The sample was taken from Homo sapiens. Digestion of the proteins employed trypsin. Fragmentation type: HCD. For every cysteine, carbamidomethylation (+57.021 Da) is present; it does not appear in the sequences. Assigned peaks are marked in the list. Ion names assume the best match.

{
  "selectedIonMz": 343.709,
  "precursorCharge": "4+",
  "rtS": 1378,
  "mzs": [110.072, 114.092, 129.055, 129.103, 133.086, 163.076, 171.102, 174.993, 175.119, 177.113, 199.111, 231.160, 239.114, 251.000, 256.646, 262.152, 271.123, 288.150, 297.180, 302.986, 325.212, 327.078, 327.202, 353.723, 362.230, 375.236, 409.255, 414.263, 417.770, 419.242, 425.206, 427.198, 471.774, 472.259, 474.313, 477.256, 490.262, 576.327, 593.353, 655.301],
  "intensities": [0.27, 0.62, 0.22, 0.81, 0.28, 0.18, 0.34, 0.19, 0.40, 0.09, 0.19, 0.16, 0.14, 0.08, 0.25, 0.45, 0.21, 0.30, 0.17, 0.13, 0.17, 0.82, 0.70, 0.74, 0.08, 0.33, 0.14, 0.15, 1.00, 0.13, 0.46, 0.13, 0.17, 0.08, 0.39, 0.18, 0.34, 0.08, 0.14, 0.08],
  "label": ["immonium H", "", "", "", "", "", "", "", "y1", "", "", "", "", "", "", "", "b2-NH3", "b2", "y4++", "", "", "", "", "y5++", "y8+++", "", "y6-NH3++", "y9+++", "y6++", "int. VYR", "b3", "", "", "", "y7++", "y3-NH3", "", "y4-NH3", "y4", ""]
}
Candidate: MRHLKIVYRR [high]
Modified residues: none
Calculated monoisotopic mass: 1370.8081 Da
Matched intensity: 41%
Cleavages seen: 7 of 9
Organism: Homo sapiens